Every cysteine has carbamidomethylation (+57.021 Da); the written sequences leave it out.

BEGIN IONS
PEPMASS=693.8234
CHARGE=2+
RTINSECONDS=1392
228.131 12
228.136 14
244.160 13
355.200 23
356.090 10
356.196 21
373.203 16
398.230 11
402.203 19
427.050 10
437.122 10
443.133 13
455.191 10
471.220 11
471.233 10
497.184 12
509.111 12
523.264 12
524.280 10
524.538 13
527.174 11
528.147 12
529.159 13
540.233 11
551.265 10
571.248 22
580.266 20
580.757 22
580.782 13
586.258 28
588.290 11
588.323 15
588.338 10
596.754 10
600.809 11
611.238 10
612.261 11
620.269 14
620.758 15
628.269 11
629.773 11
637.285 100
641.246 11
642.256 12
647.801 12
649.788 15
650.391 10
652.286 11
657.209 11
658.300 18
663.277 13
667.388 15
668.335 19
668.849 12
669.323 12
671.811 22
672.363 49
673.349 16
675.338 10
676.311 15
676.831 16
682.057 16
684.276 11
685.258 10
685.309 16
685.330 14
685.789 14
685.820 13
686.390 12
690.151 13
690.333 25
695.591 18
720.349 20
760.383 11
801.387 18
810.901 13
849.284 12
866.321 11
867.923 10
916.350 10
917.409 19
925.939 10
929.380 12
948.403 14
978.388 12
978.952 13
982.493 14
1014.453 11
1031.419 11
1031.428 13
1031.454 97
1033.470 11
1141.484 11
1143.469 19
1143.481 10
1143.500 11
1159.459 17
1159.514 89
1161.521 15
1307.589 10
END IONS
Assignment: INQDDEGEIEPK
How sure: 0.99
Elemental formula: C57H91N15O25
Precursor mass error: +0.9 ppm
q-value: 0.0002
Protein: Uncharacterized protein (NEF87_000856, A0ABY6HMD1)
Observed mass: 1385.632 Da
Peak assignments: y11^2+ 637.29 | y9 1031.45 | y10 1159.51 | y6 672.36 | b5 586.26 | y3-H2O 355.20 | y10-H2O^2+ 571.25 | b3 356.20 | y10^2+ 580.27 | y7 801.39 | prec-NH3^2+ 685.31 | y3 373.20 | b2 228.14 | b4 471.22 | y11-H2O^2+ 628.27 | y10-H2O 1141.48 | b9 1014.45 | b10 1143.48

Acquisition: Biological source: Candidatus Lokiarchaeum ossiferum. The digest was prepared with trypsin. Data were collected on timsTOF HT.